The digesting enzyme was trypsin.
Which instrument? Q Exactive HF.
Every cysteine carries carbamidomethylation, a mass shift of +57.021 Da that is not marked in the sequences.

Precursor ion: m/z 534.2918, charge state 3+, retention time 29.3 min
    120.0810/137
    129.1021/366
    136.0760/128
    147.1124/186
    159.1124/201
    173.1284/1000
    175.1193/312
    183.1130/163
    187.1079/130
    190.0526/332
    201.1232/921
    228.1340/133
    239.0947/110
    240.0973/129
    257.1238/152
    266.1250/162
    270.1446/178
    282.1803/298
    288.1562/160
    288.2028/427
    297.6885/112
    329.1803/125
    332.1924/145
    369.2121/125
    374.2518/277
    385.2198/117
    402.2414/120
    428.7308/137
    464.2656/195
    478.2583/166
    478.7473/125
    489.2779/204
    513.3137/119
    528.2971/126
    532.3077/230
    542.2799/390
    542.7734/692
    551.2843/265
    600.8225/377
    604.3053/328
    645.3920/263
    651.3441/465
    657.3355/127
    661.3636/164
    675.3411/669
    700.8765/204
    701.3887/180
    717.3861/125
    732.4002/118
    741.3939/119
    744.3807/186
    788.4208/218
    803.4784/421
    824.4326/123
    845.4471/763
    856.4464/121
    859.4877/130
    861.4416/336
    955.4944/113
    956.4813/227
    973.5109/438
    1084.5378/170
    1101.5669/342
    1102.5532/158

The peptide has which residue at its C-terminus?
R (arginine).

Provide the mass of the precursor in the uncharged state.
It is 1599.854 Da, since (m/z − 1.00728) × 3 gives that value.

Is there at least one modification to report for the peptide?
Modifications to report: none.

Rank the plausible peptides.
LSVTVQQGIADDKAR (very high, 99%)

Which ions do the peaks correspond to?
173.13 a(2); 201.12 b(2); 845.45 y(8); 542.77 y(10)-NH3++; 675.34 y(6); 651.34 y(12)++; 973.51 y(9); 542.28 y(10)-H2O++; 600.82 y(11)++; 1101.57 y(10); 604.31 y(5); 175.12 y(1); 282.18 b(3)-H2O; 374.25 y(3); 551.28 y(10)++; 956.48 y(9)-NH3; 788.42 y(7); 700.88 y(13)++; 489.28 y(4); 159.11 int SV-CO; 270.14 int SVT-H2O; 1084.54 y(10)-NH3; 478.26 y(9)-H2O++; 183.11 b(2)-H2O; 288.16 int SVT; 257.12 int QQ; 228.13 int VQ; 187.11 int SV; 657.34 y(6)-H2O; 528.30 prec-H2O+++; 478.75 y(9)-NH3++; 329.18 int TVQ; 955.49 y(9)-H2O
Apparently also in the isolation window: RVEKVEDVLTVGQK (3+, m/z 533.97): 147.11 y(1); 332.19 y(3); 385.22 b(3); 513.31 b(4); 532.31 y(5); 645.39 y(6); 856.45 b(7); 859.49 y(8)